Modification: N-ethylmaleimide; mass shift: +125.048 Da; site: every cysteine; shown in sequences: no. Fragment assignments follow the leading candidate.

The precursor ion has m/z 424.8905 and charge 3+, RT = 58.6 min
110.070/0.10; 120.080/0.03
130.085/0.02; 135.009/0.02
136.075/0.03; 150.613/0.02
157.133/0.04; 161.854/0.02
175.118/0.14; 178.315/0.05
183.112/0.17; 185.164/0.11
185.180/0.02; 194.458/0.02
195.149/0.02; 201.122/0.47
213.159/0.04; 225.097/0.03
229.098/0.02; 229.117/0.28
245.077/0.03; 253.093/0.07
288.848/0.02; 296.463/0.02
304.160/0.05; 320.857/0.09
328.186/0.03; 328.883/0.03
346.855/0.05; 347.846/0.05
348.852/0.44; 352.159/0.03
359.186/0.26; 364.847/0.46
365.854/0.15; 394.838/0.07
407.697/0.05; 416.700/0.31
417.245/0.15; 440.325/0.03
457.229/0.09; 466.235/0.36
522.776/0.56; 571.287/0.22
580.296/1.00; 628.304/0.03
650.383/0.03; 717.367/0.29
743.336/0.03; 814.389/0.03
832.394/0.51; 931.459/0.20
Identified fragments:
m/z 175.118: y1 +R
m/z 304.160: y2 +E
m/z 417.245: y3 +L
m/z 717.367: y5 +HY
m/z 359.186: y5(2+)
m/z 832.394: y6 +D
m/z 416.700: y6(2+)
m/z 931.459: y7 +V
m/z 466.235: y7(2+)
m/z 522.776: y8(2+) +L
m/z 348.852: y8(3+)
m/z 229.117: b2 +LD
m/z 814.389: y6-H2O
m/z 407.697: y6-H2O(2+)
m/z 457.229: y7-H2O(2+)
m/z 571.287: y9-H2O(2+)
m/z 201.122: a2
m/z 185.164: int. LV-CO
m/z 213.159: int. LV
m/z 225.097: int. DH-CO
m/z 253.093: int. DH
m/z 328.186: int. DLV
m/z 352.159: int. VDH
m/z 110.070: immonium H
m/z 136.075: immonium Y
Interpretation: LDLVDHYLER - near certain
PTMs: none; Monoisotopic mass: 1271.6510 Da; Error: -1.0 ppm; Share of listed intensity explained: 66%; Neutral mass: 1271.650 Da; Residues whose order the peaks leave open: L1-D2, H6-Y7

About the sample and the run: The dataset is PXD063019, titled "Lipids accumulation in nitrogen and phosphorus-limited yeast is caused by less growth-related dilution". Organisms in this study: Yarrowia lipolytica and Rhodotorula toruloides. Sample conditions: strain: IFO0880; material: cells; method: label-free data-dependent acquisition, Orbitrap Fusion Lumos. Digestion enzyme: trypsin. The fragments were produced by HCD.